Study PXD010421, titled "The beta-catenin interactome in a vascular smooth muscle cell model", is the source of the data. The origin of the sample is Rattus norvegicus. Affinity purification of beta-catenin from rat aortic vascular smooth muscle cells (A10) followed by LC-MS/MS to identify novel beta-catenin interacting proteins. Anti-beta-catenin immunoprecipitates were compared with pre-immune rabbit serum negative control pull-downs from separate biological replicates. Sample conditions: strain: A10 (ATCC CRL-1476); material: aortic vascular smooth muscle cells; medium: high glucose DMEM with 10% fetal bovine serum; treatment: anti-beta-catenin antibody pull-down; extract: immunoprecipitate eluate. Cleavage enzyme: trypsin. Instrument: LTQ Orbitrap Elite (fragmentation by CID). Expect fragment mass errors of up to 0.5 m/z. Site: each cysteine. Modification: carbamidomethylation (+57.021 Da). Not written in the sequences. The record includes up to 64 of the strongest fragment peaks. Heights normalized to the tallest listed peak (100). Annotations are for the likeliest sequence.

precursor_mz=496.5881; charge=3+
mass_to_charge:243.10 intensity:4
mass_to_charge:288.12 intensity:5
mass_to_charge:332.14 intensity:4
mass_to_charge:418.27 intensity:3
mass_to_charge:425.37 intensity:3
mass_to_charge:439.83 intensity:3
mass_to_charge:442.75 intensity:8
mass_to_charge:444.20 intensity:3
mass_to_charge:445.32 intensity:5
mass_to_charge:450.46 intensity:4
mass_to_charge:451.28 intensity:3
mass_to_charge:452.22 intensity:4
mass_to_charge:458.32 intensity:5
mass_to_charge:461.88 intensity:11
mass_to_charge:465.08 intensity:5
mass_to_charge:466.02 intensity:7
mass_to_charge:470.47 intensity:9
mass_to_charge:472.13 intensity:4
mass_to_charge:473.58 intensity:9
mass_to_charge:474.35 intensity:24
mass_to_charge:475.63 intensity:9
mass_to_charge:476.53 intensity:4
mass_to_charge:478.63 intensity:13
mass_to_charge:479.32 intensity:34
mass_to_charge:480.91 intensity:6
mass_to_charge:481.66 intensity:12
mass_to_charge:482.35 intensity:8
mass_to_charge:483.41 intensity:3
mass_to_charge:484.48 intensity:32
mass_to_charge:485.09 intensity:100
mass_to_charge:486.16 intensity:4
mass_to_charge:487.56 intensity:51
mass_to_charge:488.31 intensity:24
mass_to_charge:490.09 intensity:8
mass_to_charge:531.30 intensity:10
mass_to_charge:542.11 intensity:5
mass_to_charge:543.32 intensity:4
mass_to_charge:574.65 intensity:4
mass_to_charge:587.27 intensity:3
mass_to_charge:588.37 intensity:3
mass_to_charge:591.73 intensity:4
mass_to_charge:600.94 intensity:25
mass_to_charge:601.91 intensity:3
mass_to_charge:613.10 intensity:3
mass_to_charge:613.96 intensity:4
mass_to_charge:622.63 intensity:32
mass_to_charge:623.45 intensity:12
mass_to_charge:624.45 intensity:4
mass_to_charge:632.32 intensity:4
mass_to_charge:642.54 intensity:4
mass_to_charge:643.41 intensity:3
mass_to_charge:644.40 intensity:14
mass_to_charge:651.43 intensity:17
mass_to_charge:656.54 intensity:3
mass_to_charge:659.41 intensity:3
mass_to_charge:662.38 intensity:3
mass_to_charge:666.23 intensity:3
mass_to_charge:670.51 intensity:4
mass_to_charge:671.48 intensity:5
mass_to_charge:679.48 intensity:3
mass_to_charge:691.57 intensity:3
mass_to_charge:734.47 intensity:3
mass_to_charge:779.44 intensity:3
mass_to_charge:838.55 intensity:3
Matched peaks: 485.09: b4-H2O or y9-NH3++, 479.32: b8++, 484.48: y9-H2O++, 600.94: y11++, 651.43: y12++, 531.30: y5, 470.47: b8-H2O++, 288.12: b2, 632.32: y6, 418.27: y4
Best hit: WTSQHTDTLTLGK
ID confidence: very strong
Mods: none | Precursor mass error: +0.6 ppm | Bond coverage: 5 of 12 | Observed mass: 1486.742 Da | Stretches of unproven order: S3-D7, T10-K13